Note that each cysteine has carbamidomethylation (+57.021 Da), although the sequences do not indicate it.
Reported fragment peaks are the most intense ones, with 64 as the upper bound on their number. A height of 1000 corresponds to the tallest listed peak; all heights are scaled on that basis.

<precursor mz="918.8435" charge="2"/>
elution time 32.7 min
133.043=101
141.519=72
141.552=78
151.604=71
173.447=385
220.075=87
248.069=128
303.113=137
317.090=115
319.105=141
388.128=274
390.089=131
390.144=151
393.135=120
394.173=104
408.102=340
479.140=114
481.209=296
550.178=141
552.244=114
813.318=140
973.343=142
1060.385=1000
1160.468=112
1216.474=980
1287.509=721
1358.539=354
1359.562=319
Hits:
* CSCAAAGVSCTCASSCK, very strong, 99%
PTMs: only the fixed ones
Calculated monoisotopic mass: 1835.6729 Da
Intensity explained: 77%
Bonds covered: 11 of 16
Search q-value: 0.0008
Protein: Metallothionein-1G (MT1G, P13640)
Protein's organism: Homo sapiens
Precursor neutral mass: 1835.672 Da
Peaks accounted for: [(133.043, "a1"), (220.075, "a2"), (248.069, "b2"), (303.113, "internal CAA"), (319.105, "internal SCA"), (390.089, "b3-H2O"), (390.144, "internal SCAA"), (394.173, "y3"), (408.102, "b3"), (479.140, "b4"), (481.209, "y4"), (550.178, "b5"), (552.244, "y5"), (813.318, "y7"), (973.343, "y8"), (1060.385, "y9"), (1216.474, "y11"), (1287.509, "y12"), (1358.539, "y13")]

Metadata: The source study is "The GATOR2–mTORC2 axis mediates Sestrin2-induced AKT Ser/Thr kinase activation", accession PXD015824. Sampled organism(s): Homo sapiens. Experimental condition: strain: HepG2; material: cell lysate; extract: anti-Flag pull-down; time: 24 h after adenovirus. Enzyme used for proteolysis: trypsin. Data were collected with HCD fragmentation on Orbitrap Fusion.